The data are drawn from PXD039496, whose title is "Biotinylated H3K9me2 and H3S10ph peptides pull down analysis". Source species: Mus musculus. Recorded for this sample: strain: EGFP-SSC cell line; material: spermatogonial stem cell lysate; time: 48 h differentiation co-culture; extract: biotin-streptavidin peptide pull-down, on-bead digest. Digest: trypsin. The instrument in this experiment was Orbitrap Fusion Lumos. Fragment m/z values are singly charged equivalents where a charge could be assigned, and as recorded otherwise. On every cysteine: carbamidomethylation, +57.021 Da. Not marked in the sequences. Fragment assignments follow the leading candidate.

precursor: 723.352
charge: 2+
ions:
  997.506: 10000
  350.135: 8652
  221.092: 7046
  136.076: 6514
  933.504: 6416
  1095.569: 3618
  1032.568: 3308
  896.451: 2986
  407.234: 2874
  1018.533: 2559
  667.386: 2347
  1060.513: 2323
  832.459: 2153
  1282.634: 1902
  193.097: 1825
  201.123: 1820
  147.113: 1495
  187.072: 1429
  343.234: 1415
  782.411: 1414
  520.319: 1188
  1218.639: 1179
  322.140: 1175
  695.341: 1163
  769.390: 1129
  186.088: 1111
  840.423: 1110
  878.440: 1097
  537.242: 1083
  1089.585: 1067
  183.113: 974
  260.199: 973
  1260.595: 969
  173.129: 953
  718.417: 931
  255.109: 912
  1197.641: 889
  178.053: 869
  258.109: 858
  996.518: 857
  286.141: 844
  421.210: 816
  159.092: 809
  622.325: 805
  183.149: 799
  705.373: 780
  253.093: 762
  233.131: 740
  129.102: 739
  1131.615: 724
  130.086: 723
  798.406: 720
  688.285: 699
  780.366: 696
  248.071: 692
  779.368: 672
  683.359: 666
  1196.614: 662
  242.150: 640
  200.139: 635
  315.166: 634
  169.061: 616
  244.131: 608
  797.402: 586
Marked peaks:
ion	m/z
y1 +K	147.113
y2 +L	260.199
y3 +M(+15.99)	407.234
y4 +I	520.319
y5 +F	667.386
y6 +D	782.411
y7 +N	896.451
y8 +T	997.506
y11 +GEV	1282.634
b2 +YG	221.092
b3 +E	350.135
y1-H2O	129.102
y1-NH3	130.086
y3-CH4SO	343.234
y6-CH4SO	718.417
y7-CH4SO	832.459
y7-H2O	878.440
y8-CH4SO	933.504
y9-CH4SO	1032.568
y11-CH4SO	1218.639
a2	193.097
a3	322.140
int(GE-H2O)	169.061
int(VT-CO)	173.129
int(VT-H2O)	183.113
int(GE)	187.072
int(VT)	201.123
int(GEV)	286.141
int(VTN)	315.166
immonium Y	136.076
Rank 1: YGEVTNDFIM(+15.99)LK (0.99)
PTMs: oxidation on M10
Formula: C65H100N14O21S
Bond coverage: 11 of 11
Stretches of unproven order: none